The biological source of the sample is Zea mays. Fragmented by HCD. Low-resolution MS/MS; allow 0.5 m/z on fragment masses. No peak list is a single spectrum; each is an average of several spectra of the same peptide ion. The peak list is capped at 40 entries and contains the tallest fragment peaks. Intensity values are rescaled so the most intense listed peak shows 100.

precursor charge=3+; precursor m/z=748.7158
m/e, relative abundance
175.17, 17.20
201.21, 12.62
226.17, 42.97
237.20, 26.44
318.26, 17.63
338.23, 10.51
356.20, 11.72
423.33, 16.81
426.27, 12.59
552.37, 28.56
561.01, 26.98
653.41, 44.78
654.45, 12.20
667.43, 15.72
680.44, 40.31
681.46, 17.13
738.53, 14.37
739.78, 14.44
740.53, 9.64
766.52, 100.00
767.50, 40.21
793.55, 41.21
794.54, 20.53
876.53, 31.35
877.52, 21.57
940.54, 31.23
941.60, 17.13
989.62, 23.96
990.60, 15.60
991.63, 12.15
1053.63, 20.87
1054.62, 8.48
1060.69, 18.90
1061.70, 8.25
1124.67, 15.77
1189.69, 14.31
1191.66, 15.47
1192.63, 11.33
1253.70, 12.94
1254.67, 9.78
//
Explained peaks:
mz,ion
175.17,y1 +R
423.33,y3 +FT
552.37,y4 +E
680.44,y5 +Q
793.55,y6 +I
940.54,y7 +M(+15.99)
1053.63,y8 +L
1124.67,y9 +A
1253.70,y10 +E
739.78,y12++ +PQ
237.20,b2 +HV
653.41,b6
766.52,b7 +L
561.01,b10++ +PQE
1191.66,b11 +A
318.26,b3-H2O
738.53,a7
654.45,b6 iso1
681.46,y5 iso1
767.50,b7 iso1
794.54,y6 iso1
941.60,y7 iso1
1054.62,y8 iso1
1192.63,b11 iso1
1254.67,y10 iso1
Best hit: HVVTTDLPQEALM(+15.99)IQEFTR
How sure: high
PTMs: oxidation on M13
Matched intensity: 70%
Bond coverage: 12 of 18
Residues the ladder does not order: H1-V2, V3-D6, P8-Q9, F17-T18